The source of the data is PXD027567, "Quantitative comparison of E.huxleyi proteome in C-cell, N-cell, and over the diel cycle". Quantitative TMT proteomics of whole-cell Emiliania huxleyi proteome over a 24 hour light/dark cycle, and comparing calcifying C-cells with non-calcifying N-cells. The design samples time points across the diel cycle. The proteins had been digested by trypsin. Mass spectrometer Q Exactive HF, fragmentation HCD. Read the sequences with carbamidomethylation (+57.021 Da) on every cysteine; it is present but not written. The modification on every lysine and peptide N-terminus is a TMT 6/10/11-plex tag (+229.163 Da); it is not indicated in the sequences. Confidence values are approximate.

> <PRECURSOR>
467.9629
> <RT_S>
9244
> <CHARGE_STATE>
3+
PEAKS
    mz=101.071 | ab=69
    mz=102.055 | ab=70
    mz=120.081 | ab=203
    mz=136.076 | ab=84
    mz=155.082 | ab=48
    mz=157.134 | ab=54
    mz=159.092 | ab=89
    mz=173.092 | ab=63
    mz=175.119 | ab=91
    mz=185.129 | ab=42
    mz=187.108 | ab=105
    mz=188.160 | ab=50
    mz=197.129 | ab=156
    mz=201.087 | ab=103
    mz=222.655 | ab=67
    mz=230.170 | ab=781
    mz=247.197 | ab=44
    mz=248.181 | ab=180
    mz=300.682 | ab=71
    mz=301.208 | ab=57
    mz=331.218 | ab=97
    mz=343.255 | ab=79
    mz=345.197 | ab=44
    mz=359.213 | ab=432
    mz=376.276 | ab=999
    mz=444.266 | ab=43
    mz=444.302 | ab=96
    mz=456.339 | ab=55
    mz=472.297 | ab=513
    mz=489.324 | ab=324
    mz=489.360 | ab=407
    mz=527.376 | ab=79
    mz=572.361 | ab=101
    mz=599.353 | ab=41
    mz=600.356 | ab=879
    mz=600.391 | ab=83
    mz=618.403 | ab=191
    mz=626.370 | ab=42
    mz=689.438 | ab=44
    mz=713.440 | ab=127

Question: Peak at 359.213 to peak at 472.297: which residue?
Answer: Observed difference: 113.084. Matching residue: leucine or isoleucine (L/I). Residue mass: 113.084.

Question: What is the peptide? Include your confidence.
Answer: EIQLAELK, 0.99

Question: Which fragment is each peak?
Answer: [(101.071, "imm. Q"), (102.055, "imm. E"), (157.134, "int. LA-CO"), (173.092, "int. AE-CO"), (185.129, "int. LA"), (201.087, "int. AE"), (230.170, "whole tag"), (331.218, "a_1+"), (359.213, "b_1+"), (376.276, "y_1+"), (444.302, "a_2+"), (472.297, "b_2+"), (489.360, "y_2+"), (572.361, "a_3+"), (600.356, "b_3+"), (600.391, "y_3-H2O+"), (618.403, "y_3+"), (689.438, "y_4+"), (713.440, "b_4+")]

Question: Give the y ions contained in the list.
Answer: y1, y2, y3 and y4.

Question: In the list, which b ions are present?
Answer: b1, b2, b3 and b4.

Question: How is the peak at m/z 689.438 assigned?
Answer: The ion y_4+ accounts for m/z 689.438: the last 4 residues (AELK), charge 1+.

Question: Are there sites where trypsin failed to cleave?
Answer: Missed sites: 0.